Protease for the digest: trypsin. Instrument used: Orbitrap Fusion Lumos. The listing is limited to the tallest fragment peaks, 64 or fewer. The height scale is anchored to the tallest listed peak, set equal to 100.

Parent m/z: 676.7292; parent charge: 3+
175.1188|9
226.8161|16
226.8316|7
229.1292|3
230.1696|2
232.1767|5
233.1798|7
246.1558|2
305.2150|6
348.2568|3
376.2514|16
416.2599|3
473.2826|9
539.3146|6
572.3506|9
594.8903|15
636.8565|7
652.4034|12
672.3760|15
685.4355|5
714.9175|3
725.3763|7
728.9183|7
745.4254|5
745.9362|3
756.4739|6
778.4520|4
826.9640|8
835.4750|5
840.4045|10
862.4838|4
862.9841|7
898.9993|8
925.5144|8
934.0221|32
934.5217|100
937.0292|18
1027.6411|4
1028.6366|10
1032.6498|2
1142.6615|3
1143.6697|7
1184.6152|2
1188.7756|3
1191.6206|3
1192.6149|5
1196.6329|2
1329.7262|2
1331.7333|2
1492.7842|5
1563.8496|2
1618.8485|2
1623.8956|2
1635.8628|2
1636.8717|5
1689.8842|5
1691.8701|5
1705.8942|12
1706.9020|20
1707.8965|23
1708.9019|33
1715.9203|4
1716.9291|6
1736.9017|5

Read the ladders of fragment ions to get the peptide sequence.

In neutral form, the 3+ precursor at m/z 676.7292 has a mass of 2027.166 Da.

Series: y; read from: C-terminus; start: water plus a proton (19.018):
y1 175.1188: +156.1010 = R
y2 246.1558: +71.0370 = A
y4 416.2599: +170.1041 = a mass that would fit A + V, or G + L/I
y5 473.2826: +57.0227 = G
y6 572.3506: +99.0680 = V
y7 685.4355: +113.0849 = L/I
y8 756.4739: +71.0384 = A
y9 1188.7756: +432.3017 = K(+304.21)
Spacing between the final y ion and MH+: 839.40 = residues left unassigned

With a proton (1.007) as the starting point, the b ladder from the N-terminus reads:
b1 376.2514: +375.2441 = A with the terminal +304.21
b2 539.3146: +163.0632 = Y
b? 725.3763: +186.0617 = a mass that would fit W, or A + D, or E + G
b? 840.4045: +115.0282 = D

These singly charged ions give only part of the sequence: (+304.21)-AY<gap 186.0617>DK(+304.21)ALVG<gap 170.1041>AR. Mass does not tell L from I, so L stands for either.

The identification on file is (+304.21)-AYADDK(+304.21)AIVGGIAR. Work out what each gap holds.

186.0617: AD, 186.064 by calculation
170.1041: GI, 170.106 by calculation
Peptide mass: 2027.166 Da (calculated).

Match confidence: confident
Fragment matches:
y1	175.1188
y2-NH3	229.1292
y2	246.1558
cleaved tag	305.2150
a1	348.2568
b1	376.2514
y4	416.2599
y5	473.2826
b2	539.3146
y6	572.3506
y9++	594.8903
b6++	636.8565
y10++	652.4034
b7++	672.3760
y7	685.4355
b4	725.3763
b8++	728.9183
y8	756.4739
b9++	778.4520
y13++	826.9640
b11++	835.4750
b5	840.4045
y9	1188.7756